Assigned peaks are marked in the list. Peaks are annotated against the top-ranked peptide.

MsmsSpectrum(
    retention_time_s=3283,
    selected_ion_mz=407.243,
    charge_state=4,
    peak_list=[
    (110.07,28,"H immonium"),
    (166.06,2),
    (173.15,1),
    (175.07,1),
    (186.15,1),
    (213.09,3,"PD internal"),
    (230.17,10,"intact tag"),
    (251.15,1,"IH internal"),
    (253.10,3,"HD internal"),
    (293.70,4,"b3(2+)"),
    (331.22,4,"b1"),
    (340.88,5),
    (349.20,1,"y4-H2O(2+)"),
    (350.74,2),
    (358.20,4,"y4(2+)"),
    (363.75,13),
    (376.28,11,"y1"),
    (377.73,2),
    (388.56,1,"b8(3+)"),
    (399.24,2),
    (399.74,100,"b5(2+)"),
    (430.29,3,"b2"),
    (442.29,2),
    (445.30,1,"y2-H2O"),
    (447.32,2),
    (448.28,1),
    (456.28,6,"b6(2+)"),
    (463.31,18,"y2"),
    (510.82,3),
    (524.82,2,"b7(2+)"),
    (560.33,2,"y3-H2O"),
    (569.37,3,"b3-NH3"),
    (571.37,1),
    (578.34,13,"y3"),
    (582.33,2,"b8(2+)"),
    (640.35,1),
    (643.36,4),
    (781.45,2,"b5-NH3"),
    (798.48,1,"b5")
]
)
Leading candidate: [TMT6plex]-TVRPDIHDSK[TMT6plex], 0.99
Theoretical neutral mass: 1624.9302 Da; Matched intensity: 84%; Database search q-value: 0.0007; Species: Desulfitobacterium hafniense; Measured neutral mass: 1624.943 Da

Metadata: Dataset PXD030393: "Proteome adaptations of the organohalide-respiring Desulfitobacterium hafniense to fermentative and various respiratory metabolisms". The biological material was derived from Desulfitobacterium hafniense DCB-2. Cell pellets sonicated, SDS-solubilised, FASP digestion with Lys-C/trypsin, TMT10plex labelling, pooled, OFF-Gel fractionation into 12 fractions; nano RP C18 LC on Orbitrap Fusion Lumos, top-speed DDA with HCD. The sample: strain: DCB-2; material: cells; extract: OFF-Gel peptide fraction; fraction: 10. Digestion was done with trypsin. Spectra were acquired by HCD fragmentation; the instrument was Orbitrap Fusion Lumos.